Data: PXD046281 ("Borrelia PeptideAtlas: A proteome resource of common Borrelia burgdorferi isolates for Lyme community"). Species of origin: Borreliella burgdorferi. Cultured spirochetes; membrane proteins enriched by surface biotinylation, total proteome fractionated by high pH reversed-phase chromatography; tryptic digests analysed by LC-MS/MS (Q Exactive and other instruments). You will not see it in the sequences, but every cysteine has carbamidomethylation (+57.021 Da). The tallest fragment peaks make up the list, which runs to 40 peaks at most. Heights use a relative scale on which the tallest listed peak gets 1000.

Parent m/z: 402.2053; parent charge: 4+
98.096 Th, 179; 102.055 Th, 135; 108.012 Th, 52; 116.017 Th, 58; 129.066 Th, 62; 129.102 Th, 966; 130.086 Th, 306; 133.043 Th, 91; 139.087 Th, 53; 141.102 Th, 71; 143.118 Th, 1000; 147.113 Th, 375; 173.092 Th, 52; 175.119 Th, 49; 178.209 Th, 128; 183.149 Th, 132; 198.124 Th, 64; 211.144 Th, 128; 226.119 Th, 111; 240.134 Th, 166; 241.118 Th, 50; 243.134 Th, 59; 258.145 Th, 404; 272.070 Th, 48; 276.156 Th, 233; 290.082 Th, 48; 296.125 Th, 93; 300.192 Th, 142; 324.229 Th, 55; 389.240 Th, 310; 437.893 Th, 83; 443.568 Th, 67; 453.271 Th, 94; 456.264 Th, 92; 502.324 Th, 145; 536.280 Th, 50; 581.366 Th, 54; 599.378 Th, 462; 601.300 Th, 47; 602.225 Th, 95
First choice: none found